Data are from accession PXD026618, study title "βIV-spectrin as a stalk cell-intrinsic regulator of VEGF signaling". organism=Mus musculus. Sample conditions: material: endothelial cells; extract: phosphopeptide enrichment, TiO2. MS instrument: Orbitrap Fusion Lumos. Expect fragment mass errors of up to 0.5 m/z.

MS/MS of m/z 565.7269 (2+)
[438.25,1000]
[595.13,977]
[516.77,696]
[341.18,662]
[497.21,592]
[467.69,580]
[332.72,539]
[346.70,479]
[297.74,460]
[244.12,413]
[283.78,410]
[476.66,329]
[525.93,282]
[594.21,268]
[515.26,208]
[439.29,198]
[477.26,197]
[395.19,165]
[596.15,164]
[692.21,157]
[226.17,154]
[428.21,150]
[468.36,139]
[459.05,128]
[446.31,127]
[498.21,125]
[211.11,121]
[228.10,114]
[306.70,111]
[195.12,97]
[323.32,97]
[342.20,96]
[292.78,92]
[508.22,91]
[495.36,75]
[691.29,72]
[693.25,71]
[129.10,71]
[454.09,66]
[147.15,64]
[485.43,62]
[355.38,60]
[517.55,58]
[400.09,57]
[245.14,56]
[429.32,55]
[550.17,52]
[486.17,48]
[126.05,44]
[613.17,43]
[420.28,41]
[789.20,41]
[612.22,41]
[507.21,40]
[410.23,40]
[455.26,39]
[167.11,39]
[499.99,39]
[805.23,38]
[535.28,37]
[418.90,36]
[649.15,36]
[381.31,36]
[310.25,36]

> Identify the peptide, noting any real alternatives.
ARS[Phospho]MS[Phospho]PPPK, 99%

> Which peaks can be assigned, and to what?
y(1) +K at 147.15 | y(2) +P at 244.12 | y(3) +P at 341.18 | y(4) +P at 438.25 | b(2) +AR at 228.10 | b(3) +S[Phospho] at 395.19 | y(1)-H2O at 129.10 | y(2)-H2O at 226.17 | y(4)-H2O at 420.28 | y(5)-H3PO4 at 507.21 | y(7)-H3PO4 at 805.23 | b(2)-NH3 at 211.11 | b(4)-H3PO4 at 428.21 | b(4)-H2O at 508.22 | b(5)-H3PO4 at 595.13 | b(6)-H3PO4 at 692.21 | b(6)-H3PO4++ at 346.70 | b(7)-H3PO4 at 789.20 | precursor-H3PO4++ at 516.77 | b(4)-H3PO4 isotope at 429.32 | y(4) isotope at 439.29 | b(5)-H3PO4 isotope at 596.15

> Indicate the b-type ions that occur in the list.
b2 and b3.